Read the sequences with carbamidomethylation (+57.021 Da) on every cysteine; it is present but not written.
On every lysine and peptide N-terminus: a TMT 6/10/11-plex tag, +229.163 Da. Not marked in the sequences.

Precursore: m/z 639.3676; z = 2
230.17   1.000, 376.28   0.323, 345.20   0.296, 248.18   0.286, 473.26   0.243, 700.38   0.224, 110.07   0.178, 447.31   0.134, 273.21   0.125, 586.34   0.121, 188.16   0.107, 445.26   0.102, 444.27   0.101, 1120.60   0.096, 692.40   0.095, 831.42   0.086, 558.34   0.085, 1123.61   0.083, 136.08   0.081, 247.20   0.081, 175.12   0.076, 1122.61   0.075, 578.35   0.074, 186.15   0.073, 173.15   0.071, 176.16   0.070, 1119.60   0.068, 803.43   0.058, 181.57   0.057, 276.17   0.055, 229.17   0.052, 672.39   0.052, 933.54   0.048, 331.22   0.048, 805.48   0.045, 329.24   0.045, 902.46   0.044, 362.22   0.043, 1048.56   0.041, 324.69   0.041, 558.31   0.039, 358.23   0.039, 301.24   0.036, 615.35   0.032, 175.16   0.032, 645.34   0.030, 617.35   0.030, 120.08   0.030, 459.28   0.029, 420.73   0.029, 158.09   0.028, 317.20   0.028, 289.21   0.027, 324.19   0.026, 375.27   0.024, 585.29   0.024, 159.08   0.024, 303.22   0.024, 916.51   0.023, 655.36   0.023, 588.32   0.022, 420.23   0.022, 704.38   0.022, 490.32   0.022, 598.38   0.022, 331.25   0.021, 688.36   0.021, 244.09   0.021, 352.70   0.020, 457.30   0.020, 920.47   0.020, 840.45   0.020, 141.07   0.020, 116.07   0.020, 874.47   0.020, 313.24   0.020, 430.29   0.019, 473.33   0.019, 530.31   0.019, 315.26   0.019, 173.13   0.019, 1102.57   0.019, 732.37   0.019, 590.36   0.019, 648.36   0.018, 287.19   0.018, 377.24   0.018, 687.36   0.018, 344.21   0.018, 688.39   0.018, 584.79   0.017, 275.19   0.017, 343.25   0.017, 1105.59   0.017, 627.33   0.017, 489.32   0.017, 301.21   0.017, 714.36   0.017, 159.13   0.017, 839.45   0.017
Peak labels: 376.28 = y1; 447.31 = y2; 578.35 = y3; 692.40 = y4; 805.48 = y5; 933.54 = y6; 345.20 = b1; 473.26 = b2; 586.34 = b3; 700.38 = b4; 831.42 = b5; 902.46 = b6; 430.29 = y2-NH3; 916.51 = y6-NH3; 317.20 = a1; 445.26 = a2; 558.34 = a3; 672.39 = a4; 803.43 = a5; 874.47 = a6; 230.17 = cleaved tag
ID: DQLNMAK (secure, 99%)
Theoretical neutral mass: 1276.7215 Da
Precursor error: -0.7 ppm
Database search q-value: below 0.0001
Protein's organism: Mus musculus
Residues the ladder does not order: none

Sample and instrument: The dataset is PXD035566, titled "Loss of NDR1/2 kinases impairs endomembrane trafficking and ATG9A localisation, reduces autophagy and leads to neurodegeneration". Source organism: Mus musculus. Sample details: strain: C57BL/6J background; material: hippocampus; time: postnatal day 20; extract: total proteome (phospho-enrichment flow-through), high-pH reversed-phase fraction; tmt mix: 5 control and 5 Ndr1/2 double knockout hippocampi; fraction: high-pH fraction 4. Proteins were digested with trypsin. Fragmentation was carried out by HCD, with Orbitrap Eclipse as the instrument.